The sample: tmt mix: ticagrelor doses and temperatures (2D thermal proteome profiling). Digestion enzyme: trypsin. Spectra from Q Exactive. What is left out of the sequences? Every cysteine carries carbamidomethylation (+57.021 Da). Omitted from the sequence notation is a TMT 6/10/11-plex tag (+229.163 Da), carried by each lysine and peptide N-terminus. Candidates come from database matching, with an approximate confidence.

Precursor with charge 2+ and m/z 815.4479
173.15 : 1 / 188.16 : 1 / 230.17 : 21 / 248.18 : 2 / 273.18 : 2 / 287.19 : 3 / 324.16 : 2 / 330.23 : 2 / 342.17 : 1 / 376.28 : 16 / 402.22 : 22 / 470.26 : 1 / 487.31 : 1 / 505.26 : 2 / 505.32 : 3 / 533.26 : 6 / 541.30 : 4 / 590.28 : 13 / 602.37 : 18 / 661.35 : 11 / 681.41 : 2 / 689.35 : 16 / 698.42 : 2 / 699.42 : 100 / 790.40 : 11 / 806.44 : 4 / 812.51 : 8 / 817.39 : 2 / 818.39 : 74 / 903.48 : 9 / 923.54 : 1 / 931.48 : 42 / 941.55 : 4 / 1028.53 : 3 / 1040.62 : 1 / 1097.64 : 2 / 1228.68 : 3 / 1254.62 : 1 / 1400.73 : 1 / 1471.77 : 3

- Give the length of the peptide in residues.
  11 residues long.

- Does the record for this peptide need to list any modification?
  No.

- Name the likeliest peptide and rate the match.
  1. GDMGVEIPPEK (confident)

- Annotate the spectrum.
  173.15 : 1 unknown / 188.16 : 1 unknown / 230.17 : 21 whole tag / 248.18 : 2 unknown / 273.18 : 2 unknown / 287.19 : 3 b1 / 324.16 : 2 int. PPE / 330.23 : 2 unknown / 342.17 : 1 unknown / 376.28 : 16 y1 / 402.22 : 22 b2 / 470.26 : 1 unknown / 487.31 : 1 y2-H2O / 505.26 : 2 a3 / 505.32 : 3 y2 / 533.26 : 6 b3 / 541.30 : 4 unknown / 590.28 : 13 b4 / 602.37 : 18 y3 / 661.35 : 11 a5 / 681.41 : 2 y4-H2O / 689.35 : 16 b5 / 698.42 : 2 unknown / 699.42 : 100 y4 / 790.40 : 11 a6 / 806.44 : 4 precursor-H2O^2 / 812.51 : 8 y5 / 817.39 : 2 unknown / 818.39 : 74 b6 / 903.48 : 9 a7 / 923.54 : 1 y6-H2O / 931.48 : 42 b7 / 941.55 : 4 y6 / 1028.53 : 3 b8 / 1040.62 : 1 y7 / 1097.64 : 2 y8 / 1228.68 : 3 y9 / 1254.62 : 1 b10 / 1400.73 : 1 unknown / 1471.77 : 3 unknown

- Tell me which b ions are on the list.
  b1, b2, b3, b4, b5, b6, b7, b8 and b10.

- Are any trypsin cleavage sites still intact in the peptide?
  It has none.

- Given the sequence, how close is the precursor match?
  Computed m/z 815.4497, giving -2.3 ppm error.

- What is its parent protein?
  Pyruvate kinase (pyk, Q99TG5), residues 244 to 254.